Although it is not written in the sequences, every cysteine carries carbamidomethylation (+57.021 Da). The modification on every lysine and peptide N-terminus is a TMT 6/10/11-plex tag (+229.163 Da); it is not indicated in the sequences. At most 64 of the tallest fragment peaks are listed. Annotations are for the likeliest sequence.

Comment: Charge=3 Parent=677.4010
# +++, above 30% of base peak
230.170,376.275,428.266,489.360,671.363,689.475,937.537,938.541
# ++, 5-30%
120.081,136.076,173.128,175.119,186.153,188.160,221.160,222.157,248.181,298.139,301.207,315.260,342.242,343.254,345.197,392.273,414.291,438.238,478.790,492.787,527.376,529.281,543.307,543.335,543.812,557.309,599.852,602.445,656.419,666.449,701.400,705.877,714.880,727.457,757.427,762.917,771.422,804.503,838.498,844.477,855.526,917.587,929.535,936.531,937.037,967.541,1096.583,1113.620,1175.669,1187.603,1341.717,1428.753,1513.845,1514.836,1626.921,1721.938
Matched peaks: 376.275 (y_1+ +K), 489.360 (y_2+ +I), 602.445 (y_3+ +L), 689.475 (y_4+ +S), 804.503 (y_5+ +D), 917.587 (y_6+ +L), 1175.669 (y_8+ +EE), 844.477 (y_13++), 343.254 (b_1+ +L), 414.291 (b_2+ +A), 527.376 (b_3+ +I), 342.242 (b_4++ +R), 855.526 (b_6+ +GD), 428.266 (b_6++), 492.787 (b_7++ +E), 1113.620 (b_8+ +E), 557.309 (b_8++), 1341.717 (b_10+ +LD), 671.363 (b_10++), 1428.753 (b_11+ +S), 714.880 (b_11++), 771.422 (b_12++ +L), 666.449 (b_4-NH3+), 838.498 (b_6-NH3+), 967.541 (b_7-NH3+), 1096.583 (b_8-NH3+), 705.877 (b_11-H2O++), 315.260 (a_1+), 230.170 (whole tag)
Possible peptides:
  LAIRGDEELDSLIK - almost certain
Modified residues: only the fixed ones | Mass error: -0.7 ppm | Cleavages seen: 12 of 13 | Cleavage: one end was not made by the enzyme

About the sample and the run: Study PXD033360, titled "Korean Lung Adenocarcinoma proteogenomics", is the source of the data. Sample source (organism): Homo sapiens. Sample conditions: material: lung tissue; clinical group: never-smoker lung adenocarcinoma without EGFR or ALK alteration; extract: tryptic peptides, high-pH reversed-phase fraction, global proteome; fraction: 19. Peptides were produced with trypsin as the protease. Instrument = Q Exactive; fragmentation = HCD.